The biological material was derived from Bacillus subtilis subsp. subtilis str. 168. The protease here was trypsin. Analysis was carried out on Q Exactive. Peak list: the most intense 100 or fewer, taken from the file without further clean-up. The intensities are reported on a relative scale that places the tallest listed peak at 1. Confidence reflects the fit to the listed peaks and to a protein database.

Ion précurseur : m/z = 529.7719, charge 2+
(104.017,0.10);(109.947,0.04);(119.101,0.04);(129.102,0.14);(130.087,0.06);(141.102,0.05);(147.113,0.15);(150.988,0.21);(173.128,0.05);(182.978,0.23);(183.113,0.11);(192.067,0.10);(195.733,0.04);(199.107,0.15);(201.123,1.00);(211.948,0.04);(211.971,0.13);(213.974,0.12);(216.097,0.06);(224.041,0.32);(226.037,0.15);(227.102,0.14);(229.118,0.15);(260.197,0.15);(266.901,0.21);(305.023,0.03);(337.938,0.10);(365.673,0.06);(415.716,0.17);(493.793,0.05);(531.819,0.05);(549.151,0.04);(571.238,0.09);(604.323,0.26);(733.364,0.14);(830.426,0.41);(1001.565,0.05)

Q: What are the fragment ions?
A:
  129.102 y1-H2O
  130.087 y1-NH3
  147.113 y1
  199.107 internal-PE-CO
  201.123 a2
  216.097 internal-TN
  227.102 internal-PE
  229.118 b2
  260.197 y2
  415.716 y7^2
  571.238 internal-PETNE
  830.426 y7

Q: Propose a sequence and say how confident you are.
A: DLPETNELK [confident, 99%]

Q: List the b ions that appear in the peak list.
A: b2.